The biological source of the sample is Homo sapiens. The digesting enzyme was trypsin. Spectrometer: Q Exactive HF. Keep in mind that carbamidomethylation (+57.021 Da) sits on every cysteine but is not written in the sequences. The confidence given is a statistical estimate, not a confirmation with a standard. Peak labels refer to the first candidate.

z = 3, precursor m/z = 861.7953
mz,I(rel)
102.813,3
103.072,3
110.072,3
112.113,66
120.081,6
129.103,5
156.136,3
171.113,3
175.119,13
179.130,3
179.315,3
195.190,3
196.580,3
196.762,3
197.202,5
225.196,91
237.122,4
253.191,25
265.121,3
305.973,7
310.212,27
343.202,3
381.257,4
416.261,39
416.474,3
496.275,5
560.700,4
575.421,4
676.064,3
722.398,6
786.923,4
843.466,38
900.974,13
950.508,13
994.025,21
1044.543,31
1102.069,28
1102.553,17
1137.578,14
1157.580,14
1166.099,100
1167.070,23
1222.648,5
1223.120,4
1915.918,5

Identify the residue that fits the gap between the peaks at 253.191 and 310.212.
The distance between the peaks is 57.021, which fits the residue mass of glycine (G), 57.021.

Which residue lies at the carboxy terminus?
Arginine [R].

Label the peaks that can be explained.
1166.10 = y23^2+; 225.20 = a2; 112.11 = a1; 416.26 = y4; 843.47 = y16^2+; 1044.54 = y20^2+; 1102.07 = y21^2+; 310.21 = b3; 253.19 = b2; 994.03 = y19^2+; 1137.58 = y22^2+; 1157.58 = y23-NH3^2+; 900.97 = y17^2+; 175.12 = y1; 950.51 = y18^2+; 722.40 = y14^2+; 496.28 = b5; 1222.65 = y24^2+; 786.92 = y15^2+; 171.11 = internal LG

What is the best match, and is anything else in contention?
(+26)-ILGADTSVDLEETGRVLSIGDGIAR
Match probability: 0.85

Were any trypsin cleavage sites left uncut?
Total missed: 1 (after R15).

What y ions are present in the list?
y1, y4, y14, y15, y16, y17, y18, y19, y20, y21, y22, y23 and y24.

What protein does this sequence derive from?
ATP synthase F(1) complex subunit alpha, mitochondrial (ATP5F1A, P25705), residues 59 to 83.

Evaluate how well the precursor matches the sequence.
Calculated m/z 861.7923 implies an error of +3.4 ppm.